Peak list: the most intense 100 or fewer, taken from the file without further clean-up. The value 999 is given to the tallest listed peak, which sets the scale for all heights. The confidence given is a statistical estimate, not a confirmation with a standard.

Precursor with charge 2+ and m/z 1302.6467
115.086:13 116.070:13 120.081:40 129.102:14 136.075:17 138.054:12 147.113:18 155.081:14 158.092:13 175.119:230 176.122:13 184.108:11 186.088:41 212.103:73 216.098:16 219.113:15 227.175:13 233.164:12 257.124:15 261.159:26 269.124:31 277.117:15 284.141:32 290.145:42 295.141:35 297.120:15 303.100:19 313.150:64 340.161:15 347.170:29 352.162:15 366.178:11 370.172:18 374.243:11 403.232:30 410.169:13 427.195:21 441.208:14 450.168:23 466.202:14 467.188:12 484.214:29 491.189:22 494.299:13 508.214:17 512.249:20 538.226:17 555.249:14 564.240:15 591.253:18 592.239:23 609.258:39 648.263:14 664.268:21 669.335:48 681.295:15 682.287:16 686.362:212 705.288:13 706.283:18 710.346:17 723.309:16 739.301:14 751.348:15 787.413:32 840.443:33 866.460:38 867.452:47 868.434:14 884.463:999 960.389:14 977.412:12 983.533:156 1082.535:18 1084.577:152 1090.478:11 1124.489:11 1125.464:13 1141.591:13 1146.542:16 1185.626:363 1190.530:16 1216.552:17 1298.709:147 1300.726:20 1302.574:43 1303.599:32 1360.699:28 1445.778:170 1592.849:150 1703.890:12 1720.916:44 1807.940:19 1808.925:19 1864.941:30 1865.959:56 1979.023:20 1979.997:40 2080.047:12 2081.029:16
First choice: ANAGPNTNGSQFFITTVPTPWLDR
Estimated confidence: almost certain
Calculated mass: 2603.2769 Da | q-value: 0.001 | Residues whose order the peaks leave open: A1-N2, G4-N6, T7-G9, P20-W21
Fragment annotation:
y1	175.119
y2	290.145
y3	403.232
y5	686.362
y6	787.413
y7	884.463
y8	983.533
y9	1084.577
y10	1185.626
y11	1298.709
y12	1445.778
y13	1592.849
y14	1720.916
y15	1807.940
y18	2080.047
b2	186.088
b3	257.124
y5-NH3	669.335
y7-H2O	866.460
y14-NH3	1703.890
b4-NH3	297.120
b6-NH3	508.214
b7-NH3	609.258
b8-NH3	723.309
a2	158.092
int(GP)	155.081
int(PN-CO)	184.108
int(PN)	212.103
int(NT)	216.098
int(FI-CO)	233.164
int(FI)	261.159
int(GPN)	269.124
int(PW)	284.141
int(PNT-H2O)	295.141
int(PNT)	313.150
int(NAGP)	340.161
int(GPNT)	370.172
int(PNTN)	427.195
int(PNTNG)	484.214
int(PWLD)	512.249
int(PTPWLD)	710.346
immonium F	120.081
y1 iso1	176.122

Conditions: Species in the dataset: Spodoptera frugiperda and Trichoplusia ni. The peptides result from digestion with trypsin. Peaks come from MaxQuant's processed lists, in which most multiply charged fragments are given as 1+.